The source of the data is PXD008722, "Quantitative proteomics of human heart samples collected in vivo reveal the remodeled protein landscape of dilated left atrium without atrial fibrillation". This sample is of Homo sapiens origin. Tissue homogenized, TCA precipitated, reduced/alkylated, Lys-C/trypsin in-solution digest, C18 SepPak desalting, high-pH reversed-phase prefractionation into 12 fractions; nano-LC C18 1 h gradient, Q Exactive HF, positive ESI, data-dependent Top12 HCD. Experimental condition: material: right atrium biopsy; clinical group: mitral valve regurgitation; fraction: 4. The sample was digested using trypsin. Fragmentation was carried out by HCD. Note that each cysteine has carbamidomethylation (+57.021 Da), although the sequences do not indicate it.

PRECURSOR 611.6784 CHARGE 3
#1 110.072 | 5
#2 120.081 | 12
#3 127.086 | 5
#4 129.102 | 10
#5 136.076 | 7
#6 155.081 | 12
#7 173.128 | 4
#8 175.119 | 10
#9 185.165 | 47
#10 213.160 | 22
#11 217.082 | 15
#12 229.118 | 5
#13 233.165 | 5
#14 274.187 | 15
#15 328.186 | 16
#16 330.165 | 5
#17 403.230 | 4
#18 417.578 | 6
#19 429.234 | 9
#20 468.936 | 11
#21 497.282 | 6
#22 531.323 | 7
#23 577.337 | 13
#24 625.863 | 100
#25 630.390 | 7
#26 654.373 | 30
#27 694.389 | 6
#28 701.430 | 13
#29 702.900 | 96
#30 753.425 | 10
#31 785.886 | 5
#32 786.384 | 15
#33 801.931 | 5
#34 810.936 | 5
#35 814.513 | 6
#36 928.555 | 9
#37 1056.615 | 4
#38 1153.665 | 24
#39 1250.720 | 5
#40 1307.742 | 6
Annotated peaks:
y11²⁺ 625.863
y13²⁺ 702.900
a2 185.165
y12²⁺ 654.373
y10 1153.665
b2 213.160
b3 328.186
y2 274.187
int DT 217.082
y10²⁺ 577.337
y6 701.430
int PG 155.081
y14²⁺ 753.425
y1 175.119
y8 928.555
b4 429.234
y4 531.323
y5 630.390
y13-NH3²⁺ 694.389
y12 1307.742
y7 814.513
int LDT 330.165
int PG-CO 127.086
y15-H2O²⁺ 801.931
y15²⁺ 810.936
y11 1250.720
int LD 229.118
y9 1056.615
y3 403.230
Proposed peptide: VLDTPGPPQNLAVKEVR
ID confidence: secure, 99%
Modified residues: none
Theoretical neutral mass: 1832.0156 Da
Measured neutral mass: 1832.013 Da